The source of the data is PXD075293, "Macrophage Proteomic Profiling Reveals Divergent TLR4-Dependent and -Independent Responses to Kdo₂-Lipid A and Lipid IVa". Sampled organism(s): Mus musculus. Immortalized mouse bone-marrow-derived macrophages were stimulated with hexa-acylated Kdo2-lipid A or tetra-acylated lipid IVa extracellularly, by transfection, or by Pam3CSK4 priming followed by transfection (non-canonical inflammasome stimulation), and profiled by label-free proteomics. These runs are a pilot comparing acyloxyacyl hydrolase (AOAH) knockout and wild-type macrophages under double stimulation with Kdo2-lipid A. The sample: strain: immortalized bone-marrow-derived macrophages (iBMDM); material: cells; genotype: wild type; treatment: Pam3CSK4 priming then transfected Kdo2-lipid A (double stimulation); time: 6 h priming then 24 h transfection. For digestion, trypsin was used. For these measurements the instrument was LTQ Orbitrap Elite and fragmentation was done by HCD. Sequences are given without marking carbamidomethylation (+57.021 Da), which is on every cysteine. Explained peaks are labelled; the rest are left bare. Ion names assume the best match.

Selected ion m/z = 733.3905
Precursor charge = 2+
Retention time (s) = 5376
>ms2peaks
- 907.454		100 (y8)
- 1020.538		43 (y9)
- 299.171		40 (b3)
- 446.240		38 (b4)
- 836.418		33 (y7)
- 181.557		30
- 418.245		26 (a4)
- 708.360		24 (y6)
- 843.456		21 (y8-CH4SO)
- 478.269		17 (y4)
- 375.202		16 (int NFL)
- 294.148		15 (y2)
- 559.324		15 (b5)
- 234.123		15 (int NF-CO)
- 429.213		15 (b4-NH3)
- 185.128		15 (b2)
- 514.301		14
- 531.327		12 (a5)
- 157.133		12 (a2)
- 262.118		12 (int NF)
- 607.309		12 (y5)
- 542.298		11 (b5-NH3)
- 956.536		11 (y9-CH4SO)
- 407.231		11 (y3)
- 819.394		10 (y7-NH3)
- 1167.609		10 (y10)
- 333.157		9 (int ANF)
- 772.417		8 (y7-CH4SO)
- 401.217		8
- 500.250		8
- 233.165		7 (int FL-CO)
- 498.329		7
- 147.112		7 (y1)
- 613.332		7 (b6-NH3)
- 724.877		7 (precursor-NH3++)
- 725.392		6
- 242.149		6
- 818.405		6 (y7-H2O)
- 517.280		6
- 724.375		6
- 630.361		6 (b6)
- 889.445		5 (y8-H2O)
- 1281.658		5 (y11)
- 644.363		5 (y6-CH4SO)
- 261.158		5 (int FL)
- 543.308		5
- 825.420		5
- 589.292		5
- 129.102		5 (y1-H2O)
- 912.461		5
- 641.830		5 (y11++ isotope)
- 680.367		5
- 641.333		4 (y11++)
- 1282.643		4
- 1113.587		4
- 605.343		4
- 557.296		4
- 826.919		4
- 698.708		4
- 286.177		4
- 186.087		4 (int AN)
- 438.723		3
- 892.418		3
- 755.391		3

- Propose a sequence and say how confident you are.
  LANFLAQTEALM[Oxidation]K
Assignment confidence: 99%

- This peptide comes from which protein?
  Glucose-6-phosphate isomerase (Gpi, P06745), residues 426 to 438 (shared; other genes: 1).

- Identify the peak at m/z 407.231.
  The peak at m/z 407.231 belongs to y3, i.e. the last 3 residues (LMK), charge 1+.